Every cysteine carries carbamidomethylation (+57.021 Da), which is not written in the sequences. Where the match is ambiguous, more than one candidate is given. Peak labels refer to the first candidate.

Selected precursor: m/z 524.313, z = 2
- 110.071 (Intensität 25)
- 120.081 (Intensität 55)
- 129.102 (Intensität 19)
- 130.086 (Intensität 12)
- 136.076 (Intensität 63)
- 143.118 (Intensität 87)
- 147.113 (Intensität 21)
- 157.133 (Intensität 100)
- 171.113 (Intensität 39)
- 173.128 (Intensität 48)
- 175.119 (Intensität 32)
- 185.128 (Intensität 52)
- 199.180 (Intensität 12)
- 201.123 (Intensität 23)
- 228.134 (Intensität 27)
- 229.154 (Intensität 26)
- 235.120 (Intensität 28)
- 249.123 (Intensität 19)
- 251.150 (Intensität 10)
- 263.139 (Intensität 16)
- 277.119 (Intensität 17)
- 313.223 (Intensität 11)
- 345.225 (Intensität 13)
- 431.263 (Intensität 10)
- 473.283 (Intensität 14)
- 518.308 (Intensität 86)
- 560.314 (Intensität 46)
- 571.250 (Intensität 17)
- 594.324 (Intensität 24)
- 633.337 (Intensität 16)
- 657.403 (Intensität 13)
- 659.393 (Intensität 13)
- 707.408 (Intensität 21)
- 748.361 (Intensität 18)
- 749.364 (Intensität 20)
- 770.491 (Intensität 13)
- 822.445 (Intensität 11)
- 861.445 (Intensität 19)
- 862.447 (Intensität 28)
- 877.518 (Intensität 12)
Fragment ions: 143.118: a2+, 136.076: Y immonium, 171.113: b2+, 228.134: b3+, 594.324: y5+, 707.408: y6+, 147.113: y1+, 129.102: y1-H2O+, 877.518: y8+, 130.086: y1-NH3+, 431.263: y4+
Peptide: GLGLIYGNIK
Confidence in the match: firm
Calculated monoisotopic mass: 1046.6124 Da
Share of listed intensity explained: 30%
Backbone bonds with an ion: 6 of 9
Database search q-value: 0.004
Residues whose order the peaks leave open: G1-L2, G7-I9

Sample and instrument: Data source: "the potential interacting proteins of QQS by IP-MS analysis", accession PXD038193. Sample: Arabidopsis thaliana. Anthers at flower stages 12-15 were collected; proteins were immunoprecipitated via the FLAG or GFP tag and analysed by LC-MS/MS on an LTQ instrument. Conditions of this sample: material: anthers; time: flower stage 12-15; genotype: wild type; extract: anti-FLAG immunoprecipitation. Peptides were generated by digestion with trypsin. Acquired on LTQ with HCD.